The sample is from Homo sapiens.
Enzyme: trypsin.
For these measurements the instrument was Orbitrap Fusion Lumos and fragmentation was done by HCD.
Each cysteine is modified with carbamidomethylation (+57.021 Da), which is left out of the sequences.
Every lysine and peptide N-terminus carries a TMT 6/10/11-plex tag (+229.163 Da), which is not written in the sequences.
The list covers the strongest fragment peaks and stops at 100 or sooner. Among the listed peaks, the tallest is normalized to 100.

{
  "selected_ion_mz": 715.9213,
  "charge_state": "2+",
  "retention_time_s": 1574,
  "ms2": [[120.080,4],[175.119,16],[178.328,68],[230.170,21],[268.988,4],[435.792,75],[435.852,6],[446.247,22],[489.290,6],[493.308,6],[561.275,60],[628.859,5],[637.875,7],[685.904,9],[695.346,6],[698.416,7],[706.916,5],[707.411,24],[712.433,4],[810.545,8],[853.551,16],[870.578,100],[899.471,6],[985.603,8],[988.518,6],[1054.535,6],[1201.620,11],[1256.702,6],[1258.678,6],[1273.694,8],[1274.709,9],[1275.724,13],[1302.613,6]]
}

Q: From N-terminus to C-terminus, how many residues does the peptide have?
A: Number of residues: 8.

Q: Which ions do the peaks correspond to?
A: 175.119 = y1 +R, 870.578 = y5, 435.792 = y5²⁺, 985.603 = y6 +D, 493.308 = y6²⁺, 446.247 = b2 +TD, 561.275 = b3 +D, 899.471 = b6 +PQL, 853.551 = y5-NH3, 706.916 = p-H2O²⁺, 707.411 = p-NH3²⁺, 230.170 = intact tag

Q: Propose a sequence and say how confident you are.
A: TDDPQLKR (confidence 98%)

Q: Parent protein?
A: Cyclic AMP-dependent transcription factor ATF-1 (ATF1, P18846), residues 209 to 216.

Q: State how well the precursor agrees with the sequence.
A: The theoretical m/z is 715.9220, which gives an error of -1.0 ppm.